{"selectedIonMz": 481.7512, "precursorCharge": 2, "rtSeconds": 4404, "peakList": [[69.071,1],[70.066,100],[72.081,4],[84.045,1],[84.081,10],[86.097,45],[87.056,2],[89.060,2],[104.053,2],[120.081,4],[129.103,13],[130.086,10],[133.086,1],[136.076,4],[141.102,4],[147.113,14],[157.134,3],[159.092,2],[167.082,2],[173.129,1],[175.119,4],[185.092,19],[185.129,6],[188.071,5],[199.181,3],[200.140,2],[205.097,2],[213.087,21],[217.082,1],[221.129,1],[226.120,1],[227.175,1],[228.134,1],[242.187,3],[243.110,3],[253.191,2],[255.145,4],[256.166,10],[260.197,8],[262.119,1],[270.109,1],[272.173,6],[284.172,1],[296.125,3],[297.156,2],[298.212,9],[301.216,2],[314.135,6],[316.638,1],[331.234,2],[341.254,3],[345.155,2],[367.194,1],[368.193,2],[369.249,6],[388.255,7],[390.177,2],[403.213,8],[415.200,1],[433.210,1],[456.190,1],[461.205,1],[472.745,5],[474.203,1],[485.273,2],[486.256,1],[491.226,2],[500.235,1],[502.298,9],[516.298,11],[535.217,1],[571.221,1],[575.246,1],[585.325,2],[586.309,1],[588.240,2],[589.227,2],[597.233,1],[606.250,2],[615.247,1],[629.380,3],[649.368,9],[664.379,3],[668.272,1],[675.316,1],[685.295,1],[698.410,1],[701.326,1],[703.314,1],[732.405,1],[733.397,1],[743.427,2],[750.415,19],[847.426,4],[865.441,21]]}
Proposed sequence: PDTFNGALK 99%
Modifications: none; Monoisotopic mass: 961.4869 Da; Precursor error: +1.0 ppm; Share of listed intensity explained: 70%; Bonds covered: 8 of 8; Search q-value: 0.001; Source protein: Flavodoxin (PBR_2474, D8DZB4); Measured neutral mass: 961.488 Da; Order not shown by the fragments: none
Explained peaks: [(147.113, "y1+"), (260.197, "y2+"), (331.234, "y3+"), (388.255, "y4+"), (502.298, "y5+"), (649.368, "y6+"), (750.415, "y7+"), (865.441, "y8+"), (213.087, "b2+"), (314.135, "b3+"), (461.205, "b4+"), (575.246, "b5+"), (129.103, "y1-H2O+"), (130.086, "y1-NH3+"), (242.187, "y2-H2O+"), (485.273, "y5-NH3+"), (732.405, "y7-H2O+"), (367.194, "y7-NH3++"), (847.426, "y8-H2O+"), (296.125, "b3-H2O+"), (615.247, "b6-NH3+"), (685.295, "b7-H2O+"), (185.092, "a2+"), (433.210, "a4+"), (472.745, "precursor-H2O++"), (157.134, "internal AL-CO"), (185.129, "internal AL"), (217.082, "internal DT"), (243.110, "internal NGA"), (262.119, "internal FN"), (390.177, "internal FNGA"), (70.066, "P immonium"), (84.081, "K-NH3 immonium"), (86.097, "L/I immonium"), (87.056, "N immonium"), (120.081, "F immonium")]

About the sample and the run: Source organism: Segatella baroniae B14. Sample conditions: strain: B14; material: cells; medium: M2-B. The protein sample was treated with trypsin for digestion. Data were collected with HCD fragmentation on Q Exactive HF.